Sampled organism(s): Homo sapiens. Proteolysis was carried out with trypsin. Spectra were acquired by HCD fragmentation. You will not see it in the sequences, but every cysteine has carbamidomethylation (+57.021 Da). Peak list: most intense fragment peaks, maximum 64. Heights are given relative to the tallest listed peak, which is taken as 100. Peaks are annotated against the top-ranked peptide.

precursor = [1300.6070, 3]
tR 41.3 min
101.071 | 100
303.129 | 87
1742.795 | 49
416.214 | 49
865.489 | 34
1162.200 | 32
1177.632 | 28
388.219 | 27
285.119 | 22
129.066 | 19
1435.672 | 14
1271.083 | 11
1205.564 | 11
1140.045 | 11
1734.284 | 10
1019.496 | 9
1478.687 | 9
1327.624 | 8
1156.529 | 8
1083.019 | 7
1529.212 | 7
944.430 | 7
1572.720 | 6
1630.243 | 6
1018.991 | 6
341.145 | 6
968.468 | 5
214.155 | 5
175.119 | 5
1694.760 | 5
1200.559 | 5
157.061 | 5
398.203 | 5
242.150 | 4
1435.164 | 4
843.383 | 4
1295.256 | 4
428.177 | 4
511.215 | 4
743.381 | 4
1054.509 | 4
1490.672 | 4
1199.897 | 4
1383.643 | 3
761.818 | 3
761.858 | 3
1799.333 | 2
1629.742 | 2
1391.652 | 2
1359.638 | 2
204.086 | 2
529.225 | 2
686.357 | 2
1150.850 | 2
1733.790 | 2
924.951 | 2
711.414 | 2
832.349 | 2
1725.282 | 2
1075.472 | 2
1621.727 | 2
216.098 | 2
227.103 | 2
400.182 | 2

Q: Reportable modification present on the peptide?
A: None.

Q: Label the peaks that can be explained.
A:
175.12: y1+
711.41: y6+
865.49: y8+
1177.63: y11+
686.36: y13++
743.38: y14++
924.95: y17++
968.47: y18++
1018.99: y19++
1054.51: y20++
1083.02: y21++
1140.05: y22++
1205.56: y23++
1271.08: y24++
1327.62: y25++
1391.65: y26++
1435.16: y27++
1478.69: y28++
1529.21: y29++
1572.72: y30++
1629.74: y31++
1742.80: y33++
1799.33: y34++
1199.90: y34+++
303.13: b3+
416.21: b4+
843.38: b8+
944.43: b9+
1359.64: b13+
1490.67: b14+
1621.73: b15+
1733.79: y33-H2O++
1734.28: y33-NH3++
157.06: b2-H2O+
285.12: b3-H2O+
398.20: b4-H2O+
388.22: a4+
129.07: GA internal
214.16: QI-CO internal
216.10: SQ internal
227.10: PE internal
242.15: QI internal
341.15: PEN internal
428.18: PENS internal
529.23: PENST internal
101.07: immonium Q
1019.50: y19++ iso1
1435.67: y27++ iso1
1630.24: y31++ iso1

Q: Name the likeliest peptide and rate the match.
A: SSQIPENSTSSQLMMNGATSSFENGHPSQPGPPQLTR, 0.99